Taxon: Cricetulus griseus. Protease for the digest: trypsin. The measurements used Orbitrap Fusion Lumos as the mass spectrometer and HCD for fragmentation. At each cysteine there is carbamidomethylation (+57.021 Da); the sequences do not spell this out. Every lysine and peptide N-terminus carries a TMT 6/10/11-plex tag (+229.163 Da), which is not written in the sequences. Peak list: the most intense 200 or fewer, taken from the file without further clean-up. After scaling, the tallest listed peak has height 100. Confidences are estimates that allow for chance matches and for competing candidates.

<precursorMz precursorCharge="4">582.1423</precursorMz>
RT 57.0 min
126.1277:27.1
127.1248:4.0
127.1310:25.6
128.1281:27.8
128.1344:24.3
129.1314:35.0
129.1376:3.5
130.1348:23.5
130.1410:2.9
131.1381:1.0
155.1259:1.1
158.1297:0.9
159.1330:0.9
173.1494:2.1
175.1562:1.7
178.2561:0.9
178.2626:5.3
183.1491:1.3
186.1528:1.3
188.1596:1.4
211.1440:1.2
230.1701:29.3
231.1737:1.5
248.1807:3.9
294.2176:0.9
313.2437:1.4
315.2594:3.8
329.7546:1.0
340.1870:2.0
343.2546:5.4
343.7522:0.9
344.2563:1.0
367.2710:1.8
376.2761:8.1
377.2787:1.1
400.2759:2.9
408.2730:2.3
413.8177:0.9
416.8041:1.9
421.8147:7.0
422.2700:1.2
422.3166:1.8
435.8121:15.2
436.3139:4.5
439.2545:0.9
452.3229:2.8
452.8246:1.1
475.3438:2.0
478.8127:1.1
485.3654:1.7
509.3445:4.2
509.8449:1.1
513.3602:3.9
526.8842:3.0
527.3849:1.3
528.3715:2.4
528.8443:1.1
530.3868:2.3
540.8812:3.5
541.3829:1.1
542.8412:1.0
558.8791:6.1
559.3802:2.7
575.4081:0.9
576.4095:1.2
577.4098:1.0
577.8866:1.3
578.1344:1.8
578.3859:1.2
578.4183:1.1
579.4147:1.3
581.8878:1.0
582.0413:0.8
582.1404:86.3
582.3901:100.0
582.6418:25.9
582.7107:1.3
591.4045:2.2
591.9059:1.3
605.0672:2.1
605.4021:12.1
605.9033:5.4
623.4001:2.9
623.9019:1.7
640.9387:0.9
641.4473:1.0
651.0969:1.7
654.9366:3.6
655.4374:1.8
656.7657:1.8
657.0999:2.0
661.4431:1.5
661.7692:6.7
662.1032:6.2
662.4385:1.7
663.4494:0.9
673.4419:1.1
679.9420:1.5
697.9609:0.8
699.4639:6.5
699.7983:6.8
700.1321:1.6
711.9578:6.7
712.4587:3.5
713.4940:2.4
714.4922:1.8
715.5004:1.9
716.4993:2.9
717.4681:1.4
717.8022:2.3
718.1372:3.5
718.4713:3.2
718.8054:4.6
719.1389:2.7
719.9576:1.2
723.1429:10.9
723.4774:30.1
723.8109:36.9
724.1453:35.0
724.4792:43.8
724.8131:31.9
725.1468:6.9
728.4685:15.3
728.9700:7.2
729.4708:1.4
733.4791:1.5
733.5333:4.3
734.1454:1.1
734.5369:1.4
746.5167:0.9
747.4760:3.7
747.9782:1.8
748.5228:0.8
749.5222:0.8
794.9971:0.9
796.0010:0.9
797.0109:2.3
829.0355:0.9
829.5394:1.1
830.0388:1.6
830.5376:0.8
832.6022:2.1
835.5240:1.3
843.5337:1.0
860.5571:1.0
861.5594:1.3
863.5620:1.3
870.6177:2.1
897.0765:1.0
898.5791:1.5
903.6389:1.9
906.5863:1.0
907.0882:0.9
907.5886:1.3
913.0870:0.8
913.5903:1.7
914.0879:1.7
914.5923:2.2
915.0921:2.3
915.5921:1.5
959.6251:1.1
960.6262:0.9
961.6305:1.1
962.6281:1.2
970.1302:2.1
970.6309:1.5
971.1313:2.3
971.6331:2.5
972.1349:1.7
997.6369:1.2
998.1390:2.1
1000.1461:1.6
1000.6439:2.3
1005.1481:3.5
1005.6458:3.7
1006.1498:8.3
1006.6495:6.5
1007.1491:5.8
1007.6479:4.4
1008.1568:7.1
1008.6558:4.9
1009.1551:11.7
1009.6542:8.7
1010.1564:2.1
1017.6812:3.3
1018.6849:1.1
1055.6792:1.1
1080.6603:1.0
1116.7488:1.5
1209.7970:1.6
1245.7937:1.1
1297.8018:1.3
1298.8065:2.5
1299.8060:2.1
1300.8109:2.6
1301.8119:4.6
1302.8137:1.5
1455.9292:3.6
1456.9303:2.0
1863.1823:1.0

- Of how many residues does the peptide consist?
  13 residues.

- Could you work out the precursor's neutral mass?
  By the relation M = (m/z − 1.00728) × 4, M is 2324.540 Da.

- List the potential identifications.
  LGLKPLEVNAVKK, confident

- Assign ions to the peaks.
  {"126.1277": "reporter ion", "127.1248": "reporter ion", "127.1310": "reporter ion", "128.1281": "reporter ion", "128.1344": "reporter ion", "129.1314": "reporter ion", "129.1376": "reporter ion", "130.1348": "reporter ion", "130.1410": "reporter ion", "131.1381": "reporter ion", "183.1491": "int. PL-CO", "211.1440": "int. PL", "230.1701": "whole tag", "231.1737": "whole tag isotope", "315.2594": "a1", "340.1870": "int. PLE", "343.2546": "b1", "344.2563": "b1 isotope", "367.2710": "y2 2+", "376.2761": "y1", "377.2787": "y1 isotope", "400.2759": "b2", "416.8041": "y3 2+", "435.8121": "b4 2+", "436.3139": "b4 2+ isotope", "439.2545": "int. PLEV", "452.3229": "y4 2+", "452.8246": "y4 2+ isotope", "485.3654": "a3", "509.3445": "y5 2+", "509.8449": "y5 2+ isotope", "513.3602": "b3", "528.3715": "int. GLK", "540.8812": "b6 2+", "541.3829": "b6 2+ isotope", "558.8791": "y6 2+", "559.3802": "y6 2+ isotope", "577.8866": "precursor-NH3 4+", "578.1344": "precursor-NH3 4+ isotope", "578.3859": "precursor-NH3 4+ 2nd isotope", "582.1404": "precursor 4+", "582.3901": "precursor 4+ isotope", "582.6418": "precursor 4+ 2nd isotope", "605.0672": "y10 3+", "605.4021": "b7 2+", "605.9033": "b7 2+ isotope", "623.4001": "y7 2+", "623.9019": "y7 2+ isotope", "654.9366": "b8 2+", "655.4374": "b8 2+ isotope", "661.7692": "y12 3+", "662.1032": "y12 3+ isotope", "662.4385": "y12 3+ 2nd isotope", "679.9420": "y8 2+", "711.9578": "b9 2+", "712.4587": "b9 2+ isotope", "719.9576": "y9-NH3 2+", "728.4685": "y9 2+", "728.9700": "y9 2+ isotope", "729.4708": "y9 2+ 2nd isotope", "733.5333": "y2", "734.5369": "y2 isotope", "747.4760": "b10 2+", "747.9782": "b10 2+ isotope", "797.0109": "b11 2+", "832.6022": "y3", "870.6177": "b4", "898.5791": "y10-NH3 2+", "903.6389": "y4", "1017.6812": "y5", "1018.6849": "y5 isotope", "1116.7488": "y6", "1209.7970": "b7", "1245.7937": "y7", "1455.9292": "y9", "1456.9303": "y9 isotope"}

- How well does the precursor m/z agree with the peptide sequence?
  We calculate m/z 582.1405, so the error is +3.0 ppm.

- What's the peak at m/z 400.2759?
  The peak at m/z 400.2759 belongs to b2, i.e. the first 2 residues (LG), charge 1+.

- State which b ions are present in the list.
  b1, b2, b3, b4, b6, b7, b8, b9, b10 and b11.